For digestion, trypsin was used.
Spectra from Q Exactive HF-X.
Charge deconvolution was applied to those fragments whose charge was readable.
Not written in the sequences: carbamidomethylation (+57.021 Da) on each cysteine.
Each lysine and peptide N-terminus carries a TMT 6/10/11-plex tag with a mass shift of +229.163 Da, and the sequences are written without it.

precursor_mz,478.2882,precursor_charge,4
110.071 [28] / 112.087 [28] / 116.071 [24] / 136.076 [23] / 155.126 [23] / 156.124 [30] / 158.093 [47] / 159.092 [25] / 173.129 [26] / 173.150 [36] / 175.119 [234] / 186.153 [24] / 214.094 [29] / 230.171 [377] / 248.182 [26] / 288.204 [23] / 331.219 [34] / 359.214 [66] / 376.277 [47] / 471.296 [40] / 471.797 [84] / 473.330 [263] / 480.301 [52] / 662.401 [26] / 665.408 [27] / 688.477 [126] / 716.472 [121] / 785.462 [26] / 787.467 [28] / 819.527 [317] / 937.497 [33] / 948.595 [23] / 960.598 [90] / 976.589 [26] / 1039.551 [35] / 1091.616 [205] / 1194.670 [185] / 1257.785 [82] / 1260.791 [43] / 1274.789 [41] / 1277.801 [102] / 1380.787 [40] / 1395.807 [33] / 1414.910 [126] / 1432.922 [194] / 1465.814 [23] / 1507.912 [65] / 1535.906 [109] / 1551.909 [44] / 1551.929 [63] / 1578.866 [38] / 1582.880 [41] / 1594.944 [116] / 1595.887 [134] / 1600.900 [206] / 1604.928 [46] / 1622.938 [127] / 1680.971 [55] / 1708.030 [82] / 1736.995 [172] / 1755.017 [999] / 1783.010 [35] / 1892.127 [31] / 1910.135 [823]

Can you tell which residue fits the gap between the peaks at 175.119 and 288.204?
Subtraction gives 113.085, which matches the residue mass of leucine or isoleucine (L/I) (113.084).

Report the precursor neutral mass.
That works out to 1909.124 Da: (m/z − 1.00728) × 4.

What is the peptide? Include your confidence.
{"EKPYDSKSLR": "very strong, 99%"}

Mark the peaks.
mz,ion
1910.14,p
230.17,cleaved tag
819.53,y5
175.12,y1
1091.62,b5
1194.67,y8
1622.94,b8
688.48,a2
716.47,b2
1594.94,a8
1535.91,b7
359.21,b1
1507.91,a7
1551.93,y9
158.09,y1-NH3
1604.93,b8-H2O
331.22,a1
112.09,immonium R-NH3
976.59,b4
136.08,immonium Y
288.20,y2
948.60,a4

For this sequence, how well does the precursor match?
Referenced to the computed m/z of 478.2883, the error is -0.2 ppm.

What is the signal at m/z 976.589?
The signal at m/z 976.589 is annotated b4: the first 4 residues (EKPY), charge 1+.